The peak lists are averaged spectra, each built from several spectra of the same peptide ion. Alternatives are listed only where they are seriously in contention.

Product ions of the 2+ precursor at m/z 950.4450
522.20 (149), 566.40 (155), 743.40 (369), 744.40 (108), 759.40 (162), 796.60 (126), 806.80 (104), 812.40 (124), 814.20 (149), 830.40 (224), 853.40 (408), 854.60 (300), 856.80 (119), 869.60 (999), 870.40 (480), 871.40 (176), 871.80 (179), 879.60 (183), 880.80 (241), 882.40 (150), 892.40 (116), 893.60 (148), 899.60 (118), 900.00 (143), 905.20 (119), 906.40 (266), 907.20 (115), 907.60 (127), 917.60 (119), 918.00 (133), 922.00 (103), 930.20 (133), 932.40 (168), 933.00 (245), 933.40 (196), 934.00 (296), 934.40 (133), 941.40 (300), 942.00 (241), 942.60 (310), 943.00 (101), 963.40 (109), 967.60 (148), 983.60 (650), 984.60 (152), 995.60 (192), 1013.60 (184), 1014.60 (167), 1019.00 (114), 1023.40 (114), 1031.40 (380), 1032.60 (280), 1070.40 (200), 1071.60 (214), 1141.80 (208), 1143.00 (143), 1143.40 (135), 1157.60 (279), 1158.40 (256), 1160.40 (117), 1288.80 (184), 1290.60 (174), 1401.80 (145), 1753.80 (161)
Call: AAAADVIMSSNPSYM(ox)EVK - firm, 99%
Chemical formula: C80H130N20O29S2 | Matched intensity: 46% | Backbone bonds with an ion: 9 of 17 | Protein: Microsomal triglyceride transfer protein large subunit (mttp, A0A0R4IVV0) | Protein positions: 539-556 | Residues the ladder does not order: A3-V6, P12-Y14, M15-V17
Fragment matches:
y4 522.20
b8 743.40
b8+i 744.40
b9-H2O 812.40
b9 830.40
y7 869.60
y7+i 870.40
y16^2 879.60
b10-H2O 899.60
b10 917.60
precursor-H2O^2 941.40
y8 983.60
y8+i 984.60
b11-H2O 1013.60
b11 1031.40
b11+i 1032.60
y9 1070.40
y10 1157.60
y10+i 1158.40
y11 1288.80
y12 1401.80
b17 1753.80

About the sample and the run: Origin (species): Danio rerio. Precursor fragmentation: CID. MS2 resolution: low (0.5 m/z tolerance).